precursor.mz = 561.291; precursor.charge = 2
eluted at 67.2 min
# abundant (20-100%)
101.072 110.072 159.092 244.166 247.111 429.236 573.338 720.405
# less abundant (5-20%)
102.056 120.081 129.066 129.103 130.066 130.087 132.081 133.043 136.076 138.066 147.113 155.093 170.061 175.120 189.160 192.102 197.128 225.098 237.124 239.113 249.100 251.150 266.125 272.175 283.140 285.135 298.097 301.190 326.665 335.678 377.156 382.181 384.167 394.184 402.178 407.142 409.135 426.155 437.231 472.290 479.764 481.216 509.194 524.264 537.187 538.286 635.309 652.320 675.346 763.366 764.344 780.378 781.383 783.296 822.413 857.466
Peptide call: YTHFTSPIR (firm)
Calculated mass: 1120.5665 Da
Order not fixed by the main ion series: S6-I8
Labelled peaks: 110.07 (imm H); 120.08 (imm F); 136.08 (imm Y); 175.12 (y1+); 237.12 (a2+); 239.11 (TH internal); 247.11 (b2-H2O+); 266.13 (b4-H2O++); 285.14 (HF internal); 384.17 (b3-H2O+); 402.18 (b3+); 429.24 (y7++); 472.29 (y4+); 479.76 (y8++); 573.34 (y5+); 720.41 (y6+); 857.47 (y7+)

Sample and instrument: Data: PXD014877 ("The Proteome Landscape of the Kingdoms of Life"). Sample conditions: organism: Gallus gallus; fraction: high-pH fraction 7. Protease for the digest: trypsin. Acquisition: HCD on Q Exactive.